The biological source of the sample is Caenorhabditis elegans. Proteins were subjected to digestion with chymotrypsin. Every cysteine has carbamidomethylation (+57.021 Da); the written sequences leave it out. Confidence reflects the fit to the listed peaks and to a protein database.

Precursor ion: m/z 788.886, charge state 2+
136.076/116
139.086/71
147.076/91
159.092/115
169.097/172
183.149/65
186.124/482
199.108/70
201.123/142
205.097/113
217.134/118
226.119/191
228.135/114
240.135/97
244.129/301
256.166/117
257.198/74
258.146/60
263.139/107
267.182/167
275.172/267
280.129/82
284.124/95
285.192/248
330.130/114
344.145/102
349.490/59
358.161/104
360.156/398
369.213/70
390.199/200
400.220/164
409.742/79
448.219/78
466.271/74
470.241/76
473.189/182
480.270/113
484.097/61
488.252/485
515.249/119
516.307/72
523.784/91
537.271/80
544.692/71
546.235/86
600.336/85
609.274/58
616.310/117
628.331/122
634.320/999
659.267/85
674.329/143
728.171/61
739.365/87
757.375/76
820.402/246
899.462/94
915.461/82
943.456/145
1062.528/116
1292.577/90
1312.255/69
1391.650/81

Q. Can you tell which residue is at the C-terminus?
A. Glutamine (Q).

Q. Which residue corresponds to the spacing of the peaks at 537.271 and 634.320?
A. The gap comes to 97.049. The residue that fits is proline (P), residue mass 97.053.

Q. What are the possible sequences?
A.
1. GKVDDIEWPFDKQ (prob. 0.99)

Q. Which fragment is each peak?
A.
147.076,y1
159.092,imm W
169.097,b2-NH3
186.124,b2
244.129,internal DK
257.198,a3
258.146,y2-NH3
267.182,b3-H2O
275.172,y2
285.192,b3
330.130,internal VDD
344.145,internal DDI
358.161,internal DIE
360.156,internal PFD
390.199,y3
400.220,b4
473.189,internal DDIE
488.252,internal PFDK
515.249,b5
537.271,y4
546.235,internal WPFD
600.336,a6
616.310,y5-H2O
628.331,b6
634.320,y5
739.365,b7-H2O
757.375,b7
820.402,y6
915.461,a8
943.456,b8
1062.528,y8
1292.577,y10
1391.650,y11

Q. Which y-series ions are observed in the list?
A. y1, y2, y3, y4, y5, y6, y8, y10 and y11.

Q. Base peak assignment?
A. The ion at m/z 634.320 is y5, corresponding to the last 5 residues (PFDKQ), charge 1+.